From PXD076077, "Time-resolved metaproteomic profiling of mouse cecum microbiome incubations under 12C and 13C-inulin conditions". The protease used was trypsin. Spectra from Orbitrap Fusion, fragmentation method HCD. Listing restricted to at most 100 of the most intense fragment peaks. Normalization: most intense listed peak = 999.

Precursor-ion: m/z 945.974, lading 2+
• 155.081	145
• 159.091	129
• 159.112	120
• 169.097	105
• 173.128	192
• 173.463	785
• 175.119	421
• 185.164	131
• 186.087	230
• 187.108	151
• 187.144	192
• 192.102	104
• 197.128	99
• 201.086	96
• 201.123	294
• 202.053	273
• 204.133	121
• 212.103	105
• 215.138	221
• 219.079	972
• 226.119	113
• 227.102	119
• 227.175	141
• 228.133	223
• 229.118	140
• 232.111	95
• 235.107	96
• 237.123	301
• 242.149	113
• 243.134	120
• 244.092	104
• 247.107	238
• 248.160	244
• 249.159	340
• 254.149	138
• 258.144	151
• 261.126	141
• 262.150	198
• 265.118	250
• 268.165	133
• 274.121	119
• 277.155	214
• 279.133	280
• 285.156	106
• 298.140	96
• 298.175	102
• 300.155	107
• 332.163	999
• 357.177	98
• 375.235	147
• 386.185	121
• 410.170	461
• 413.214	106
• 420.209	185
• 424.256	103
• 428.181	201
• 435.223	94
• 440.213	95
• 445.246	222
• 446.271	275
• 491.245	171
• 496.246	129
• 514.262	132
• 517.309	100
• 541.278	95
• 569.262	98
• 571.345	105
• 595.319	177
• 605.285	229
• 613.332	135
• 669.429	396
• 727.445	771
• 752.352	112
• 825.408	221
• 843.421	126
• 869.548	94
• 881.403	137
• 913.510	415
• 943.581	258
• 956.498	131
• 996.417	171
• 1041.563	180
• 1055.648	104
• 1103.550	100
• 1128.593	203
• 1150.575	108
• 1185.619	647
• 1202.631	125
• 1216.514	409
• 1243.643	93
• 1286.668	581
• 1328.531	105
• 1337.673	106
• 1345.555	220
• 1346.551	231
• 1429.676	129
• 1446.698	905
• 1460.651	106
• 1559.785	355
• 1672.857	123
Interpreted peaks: 175.119 = y(1)+ +R, 262.150 = y(2)+ +S, 375.235 = y(3)+ +L, 446.271 = y(4)+ +A, 517.309 = y(5)+ +A, 727.445 = y(7)+ +PL, 913.510 = y(9)+ +GE, 1041.563 = y(10)+ +Q, 1128.593 = y(11)+ +S, 1185.619 = y(12)+ +G, 1286.668 = y(13)+ +T, 1446.698 = y(14)+ +C[Carbamidomethyl], 1559.785 = y(15)+ +L, 1672.857 = y(16)+ +I, 219.079 = b(2)+ +AM[Oxidation], 332.163 = b(3)+ +I, 445.246 = b(4)+ +L, 1429.676 = y(14)-NH3+, 155.081 = b(2)-CH4SO+, 268.165 = b(3)-CH4SO+, 541.278 = b(5)-CH4SO+
Candidates, best first:
1) AM[Oxidation]ILC[Carbamidomethyl]TGSQGEPLAALSR, probability 0.99
Mods: oxidation on M2 and carbamidomethylation on C5
Formula: C78H135N23O27S2
Share of listed intensity explained: 37%
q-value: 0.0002